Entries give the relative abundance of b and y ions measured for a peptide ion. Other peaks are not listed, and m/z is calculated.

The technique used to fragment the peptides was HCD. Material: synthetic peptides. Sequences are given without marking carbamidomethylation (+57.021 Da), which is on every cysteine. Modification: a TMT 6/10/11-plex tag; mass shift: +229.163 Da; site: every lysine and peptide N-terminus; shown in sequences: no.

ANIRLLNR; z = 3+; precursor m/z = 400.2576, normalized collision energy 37
145.085 1 y2++
175.119 48 y1
289.162 17 y2
301.207 33 b1
336.219 4 y5++
342.721 47 b4++
392.761 5 y6++
399.263 10 b5++
402.246 43 y3
415.250 100 b2
449.783 8 y7++
455.805 9 b6++
512.827 17 b7++
515.330 68 y4
528.334 27 b3

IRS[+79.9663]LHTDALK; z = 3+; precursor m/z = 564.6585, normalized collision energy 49
250.181 44 b2++
333.681 9 b3++
343.254 35 b1
376.276 100 y1
489.360 34 y2
499.355 16 b2
560.397 52 y3
675.424 17 y4
776.472 14 y5

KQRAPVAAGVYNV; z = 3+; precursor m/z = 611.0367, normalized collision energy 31
118.086 5 y1
232.129 26 y2
395.193 8 y3
569.877 3 b6++
640.914 8 b8++
669.424 44 b9++
718.959 100 b10++
800.490 59 b11++
857.512 26 b12++

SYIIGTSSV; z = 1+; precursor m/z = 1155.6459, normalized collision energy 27
317.202 11 b1
393.198 1 y4
450.219 1 y5
480.266 30 b2
563.304 6 y6
593.350 86 b3
676.388 3 y7
706.434 100 b4
763.455 30 b5
839.451 2 y8
864.503 42 b6
951.535 27 b7
1038.567 18 b8

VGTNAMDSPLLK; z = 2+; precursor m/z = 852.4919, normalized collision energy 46
329.239 75 b1
376.276 100 y1
386.260 53 b2
487.308 35 b3
489.360 53 y2
601.351 95 b4
602.444 7 y3
672.388 56 b5
699.497 34 y4
786.529 20 y5
803.428 16 b6
918.455 65 b7
1005.487 15 b8
1032.596 2 y7
1102.540 4 b9
1103.633 1 y8
1215.624 2 b10

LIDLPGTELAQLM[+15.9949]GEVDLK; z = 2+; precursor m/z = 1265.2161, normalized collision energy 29
343.254 17 b1
376.276 22 y1
456.338 17 b2
489.360 50 y2
571.365 100 b3
604.387 11 y3
684.449 67 b4
703.455 6 y4
889.519 11 y6
1036.555 6 y7
1068.614 11 b8
1181.698 6 b9
1252.735 6 b10
1348.734 6 y10
1380.794 6 b11

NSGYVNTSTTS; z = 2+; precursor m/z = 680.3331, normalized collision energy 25
207.098 72 y2
308.145 21 y3
344.213 9 b1
395.177 11 y4
651.330 47 b4
750.398 100 b5
864.441 67 b6
965.489 75 b7
1052.521 84 b8
1153.569 63 b9

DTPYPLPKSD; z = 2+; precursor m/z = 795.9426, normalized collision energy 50
345.197 100 b1
446.245 35 b2
543.298 4 b3
578.335 8 y3
675.387 35 y4
706.361 13 b4
788.472 3 y5
803.414 1 b5
885.524 2 y6

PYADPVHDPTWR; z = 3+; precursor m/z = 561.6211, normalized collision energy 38
175.119 9 y1
361.198 2 y2
406.196 24 y6++
455.730 2 y7++
490.286 11 b2
504.257 4 y8++
505.269 2 b7++
559.299 100 y4
561.323 21 b3
562.782 4 b8++
674.326 14 y5
676.350 78 b4
773.403 8 b5
811.385 13 y6
872.472 11 b6
910.453 3 y7
1007.506 2 y8